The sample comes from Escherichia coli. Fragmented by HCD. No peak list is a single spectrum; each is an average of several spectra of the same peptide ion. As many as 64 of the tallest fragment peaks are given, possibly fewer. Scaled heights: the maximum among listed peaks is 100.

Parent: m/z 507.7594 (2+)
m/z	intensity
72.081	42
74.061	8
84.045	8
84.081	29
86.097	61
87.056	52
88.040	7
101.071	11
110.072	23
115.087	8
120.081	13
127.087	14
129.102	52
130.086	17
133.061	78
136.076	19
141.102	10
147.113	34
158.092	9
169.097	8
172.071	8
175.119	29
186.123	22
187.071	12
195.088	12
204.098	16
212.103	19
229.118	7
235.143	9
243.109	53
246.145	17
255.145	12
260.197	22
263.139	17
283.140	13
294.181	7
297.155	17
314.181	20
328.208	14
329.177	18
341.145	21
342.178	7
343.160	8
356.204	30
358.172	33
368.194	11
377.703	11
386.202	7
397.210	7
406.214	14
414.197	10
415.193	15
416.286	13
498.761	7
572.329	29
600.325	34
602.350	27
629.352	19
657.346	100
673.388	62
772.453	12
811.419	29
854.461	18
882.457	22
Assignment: RAGAPFGPGAN
How sure: confident
Theoretical neutral mass: 1013.5043 Da | Organism: Escherichia coli | Residues whose order the peaks leave open: R1-A4, P5-F6
Matched peaks: 133.061 is y(1) +N; 204.098 is y(2) +A; 358.172 is y(4) +PG; 415.193 is y(5) +G; 356.204 is b(4); 600.325 is b(6) +PF; 657.346 is b(7) +G; 329.177 is b(7)(2+); 377.703 is b(8)(2+) +P; 811.419 is b(9) +G; 406.214 is b(9)(2+); 882.457 is b(10) +A; 187.071 is y(2)-NH3; 243.109 is y(3)-H2O; 341.145 is y(4)-NH3; 397.210 is b(9)-H2O(2+); 328.208 is a(4); 572.329 is a(6); 629.352 is a(7); 854.461 is a(10); 212.103 is GPG internal; 283.140 is GPGA internal; 297.155 is AGAP internal; 87.056 is imm(N); 120.081 is imm(F)